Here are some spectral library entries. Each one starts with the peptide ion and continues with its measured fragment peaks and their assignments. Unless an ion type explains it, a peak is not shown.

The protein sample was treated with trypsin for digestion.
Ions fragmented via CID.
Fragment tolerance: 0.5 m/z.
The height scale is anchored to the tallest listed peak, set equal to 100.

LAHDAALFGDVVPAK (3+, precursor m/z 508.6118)
315.21	53 = y3
343.29	14 = y7++
346.75	12 = b7++
414.23	34 = y4
415.19	9 = y4 iso1
416.70	68 = y8++
420.33	94 = b8++
448.83	37 = b9++
473.50	21 = y9++
499.82	47 = y10-H2O++
556.01	56 = b11++
579.24	13 = b6
605.40	60 = b12++
628.36	36 = y6
629.34	14 = y6 iso1
685.32	100 = y7
686.30	35 = y7 iso1
689.53	6 = b14++
692.38	60 = b7
693.40	19 = b7 iso1
832.44	18 = y8
833.47	9 = y8 iso1
839.46	13 = b8
Match probability: 99%